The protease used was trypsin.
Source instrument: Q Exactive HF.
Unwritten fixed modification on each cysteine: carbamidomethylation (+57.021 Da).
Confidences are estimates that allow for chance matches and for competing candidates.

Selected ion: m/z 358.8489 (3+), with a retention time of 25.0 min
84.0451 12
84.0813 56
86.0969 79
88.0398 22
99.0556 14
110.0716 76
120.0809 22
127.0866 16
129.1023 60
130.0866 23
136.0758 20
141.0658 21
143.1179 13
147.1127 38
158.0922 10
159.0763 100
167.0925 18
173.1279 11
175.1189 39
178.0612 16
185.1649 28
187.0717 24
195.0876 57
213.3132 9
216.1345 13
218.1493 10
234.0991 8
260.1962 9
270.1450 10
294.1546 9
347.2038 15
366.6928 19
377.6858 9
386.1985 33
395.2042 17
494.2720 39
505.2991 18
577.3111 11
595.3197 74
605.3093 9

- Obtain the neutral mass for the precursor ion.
  First m/z − 1.00728, then × 3: 1073.525 Da.

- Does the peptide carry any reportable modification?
  None to report.

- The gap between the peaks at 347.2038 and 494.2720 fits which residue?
  The difference is 147.0682, which corresponds to phenylalanine (F), residue mass 147.0684.

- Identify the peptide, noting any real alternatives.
  DAVGHTFATR (confidence 0.99)

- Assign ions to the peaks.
  a(1) (88.0398) | immonium H (110.0716) | immonium F (120.0809) | y(1)-17 (158.0922) | a(2) (159.0763) | int. GH-28 (167.0925) | y(1) (175.1189) | b(2) (187.0717) | int. GH (195.0876) | int. VGH (294.1546) | y(3) (347.2038) | y(6)^2 (366.6928) | y(7)-18^2 (386.1985) | y(7)^2 (395.2042) | y(4) (494.2720) | y(5)-18 (577.3111) | y(5) (595.3197)

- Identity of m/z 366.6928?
  The ion y(6)^2 accounts for m/z 366.6928: the last 6 residues (HTFATR), charge 2+.